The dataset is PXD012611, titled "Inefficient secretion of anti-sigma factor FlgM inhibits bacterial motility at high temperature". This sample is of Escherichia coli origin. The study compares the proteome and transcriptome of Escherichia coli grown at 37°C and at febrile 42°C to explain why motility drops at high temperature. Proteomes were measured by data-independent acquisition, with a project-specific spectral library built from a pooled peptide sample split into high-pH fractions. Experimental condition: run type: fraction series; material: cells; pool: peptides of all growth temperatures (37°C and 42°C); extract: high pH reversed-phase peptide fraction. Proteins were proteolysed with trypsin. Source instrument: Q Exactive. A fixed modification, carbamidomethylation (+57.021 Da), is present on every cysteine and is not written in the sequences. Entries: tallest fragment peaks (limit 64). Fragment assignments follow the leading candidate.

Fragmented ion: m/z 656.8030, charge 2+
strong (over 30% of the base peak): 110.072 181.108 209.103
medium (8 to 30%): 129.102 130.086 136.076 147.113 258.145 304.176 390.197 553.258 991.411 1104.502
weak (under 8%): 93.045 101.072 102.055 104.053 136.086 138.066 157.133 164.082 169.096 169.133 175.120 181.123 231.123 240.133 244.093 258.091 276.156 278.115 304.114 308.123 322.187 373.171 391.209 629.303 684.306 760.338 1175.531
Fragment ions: immonium E = 102.055, immonium M = 104.053, immonium H = 110.072, y1-H2O = 129.102, y1-NH3 = 130.086, immonium Y = 136.076, y1 = 147.113, a2 = 181.108, b2 = 209.103, NE internal = 244.093, y2-H2O = 258.145, y2 = 276.156, YN internal = 278.115, b3-H2O = 304.176, SGY internal = 308.123, b3 = 322.187, y3-NH3 = 373.171, y3 = 390.197, b4-H2O = 391.209, y4 = 553.258, b6 = 629.303, y5 = 684.306, b7 = 760.338, y8 = 991.411, y9 = 1104.502, y10 = 1175.531
Likeliest peptide: HAISGYMYNEK [firm]
PTMs: none
Matched intensity: 91%
Bonds covered: 8 of 10
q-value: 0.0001
Species: Escherichia coli
Precursor neutral mass: 1311.591 Da